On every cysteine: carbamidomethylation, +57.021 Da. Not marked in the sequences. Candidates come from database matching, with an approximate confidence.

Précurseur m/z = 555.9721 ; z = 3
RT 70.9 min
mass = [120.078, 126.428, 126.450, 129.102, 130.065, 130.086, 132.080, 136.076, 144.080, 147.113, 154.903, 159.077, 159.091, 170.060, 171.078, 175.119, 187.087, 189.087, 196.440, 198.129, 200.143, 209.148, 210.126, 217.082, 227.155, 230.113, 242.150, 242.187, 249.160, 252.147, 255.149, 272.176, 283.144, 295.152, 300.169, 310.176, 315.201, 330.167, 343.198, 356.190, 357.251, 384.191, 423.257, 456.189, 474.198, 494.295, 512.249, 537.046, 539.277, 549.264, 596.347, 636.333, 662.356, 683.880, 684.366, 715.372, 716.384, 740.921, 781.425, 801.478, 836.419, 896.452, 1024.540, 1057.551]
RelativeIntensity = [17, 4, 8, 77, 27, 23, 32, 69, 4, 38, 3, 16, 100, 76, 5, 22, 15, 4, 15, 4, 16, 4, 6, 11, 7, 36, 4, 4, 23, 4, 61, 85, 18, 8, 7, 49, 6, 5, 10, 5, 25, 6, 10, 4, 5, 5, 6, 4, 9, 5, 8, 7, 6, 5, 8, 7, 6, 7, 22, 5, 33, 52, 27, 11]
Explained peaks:
147.113 y1
310.176 y2
423.257 y3
494.295 y4
781.425 y6
896.452 y7
1024.540 y8
683.880 y12^2
300.169 b2
129.102 y1-18
130.086 y1-17
272.176 a2
159.077 internal TG
230.113 internal TGA
242.150 internal GAI
242.187 internal IK
343.198 internal LTGA
474.198 internal DWTA
136.076 immonium Y
159.091 immonium W
Putative peptide: WLTGAIKDWTALYK
Probability correct: 0.99
Close rivals: nothing close
Formula: C81H120N18O20
Share of listed intensity explained: 53%
Bonds covered: 8 of 13
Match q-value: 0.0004
Protein's organism: Sordaria macrospora
Precursor neutral mass: 1664.894 Da
Residues the ladder does not order: W1-L2, T3-I6, W9-T10

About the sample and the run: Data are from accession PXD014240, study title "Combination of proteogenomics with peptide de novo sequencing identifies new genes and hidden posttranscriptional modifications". Source species: Sordaria macrospora. Sample details: strain: R19027 (wild type); genotype: wild type; genome: PRJNA391581; material: mycelium; time: 7 days; medium: BMM liquid medium; method: trypsin digestion, pH 8. Proteins were digested with trypsin.